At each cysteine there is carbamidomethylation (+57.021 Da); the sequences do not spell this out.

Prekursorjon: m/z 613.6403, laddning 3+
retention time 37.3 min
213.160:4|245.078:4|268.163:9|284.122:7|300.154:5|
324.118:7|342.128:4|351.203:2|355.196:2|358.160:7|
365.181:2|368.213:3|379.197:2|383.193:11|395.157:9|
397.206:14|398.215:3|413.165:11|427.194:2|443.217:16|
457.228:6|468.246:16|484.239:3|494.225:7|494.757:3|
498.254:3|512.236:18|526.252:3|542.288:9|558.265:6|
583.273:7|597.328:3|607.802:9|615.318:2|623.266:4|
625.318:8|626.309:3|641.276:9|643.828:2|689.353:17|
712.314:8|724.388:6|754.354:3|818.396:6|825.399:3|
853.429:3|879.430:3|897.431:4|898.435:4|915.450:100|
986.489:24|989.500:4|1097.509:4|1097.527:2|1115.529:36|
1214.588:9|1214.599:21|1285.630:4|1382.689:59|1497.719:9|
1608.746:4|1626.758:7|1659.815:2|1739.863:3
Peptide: VLEDPAVEAPEFVHMR [very high, 99%]
Formula: C82H127N21O25S | Mass error: -2.3 ppm | Cleavages seen: 12 of 15 | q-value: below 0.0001 | Species: Caulobacter vibrioides | Neutral mass: 1837.899 Da | Order not shown by the fragments: V1-L2, H14-R16
Fragment assignments: 443.217 = y3 +HMR, 542.288 = y4 +V, 689.353 = y5 +F, 818.396 = y6 +E, 915.450 = y7 +P, 986.489 = y8 +A, 1115.529 = y9 +E, 558.265 = y9^2, 1214.599 = y10 +V, 607.802 = y10^2, 1285.630 = y11 +A, 1382.689 = y12 +P, 1497.719 = y13 +D, 1626.758 = y14 +E, 213.160 = b2 +VL, 457.228 = b4 +ED, 625.318 = b6 +PA, 724.388 = b7 +V, 853.429 = b8 +E, 897.431 = y7-18, 1097.527 = y9-18, 1608.746 = y14-18, 597.328 = a6, 245.078 = internal ED, 268.163 = internal PAV, 284.122 = internal DPA, 300.154 = internal AVE, 324.118 = internal EDP-18, 342.128 = internal EDP, 358.160 = internal LED, 383.193 = internal DPAV, 397.206 = internal PAVE, 413.165 = internal EDPA, 468.246 = internal PAVEA, 898.435 = y7-18 M+1

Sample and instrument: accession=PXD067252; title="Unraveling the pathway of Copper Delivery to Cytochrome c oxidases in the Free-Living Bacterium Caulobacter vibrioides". The biological source of the sample is Caulobacter vibrioides NA1000. The digest was prepared with trypsin. The peptides were measured on timsTOF Pro.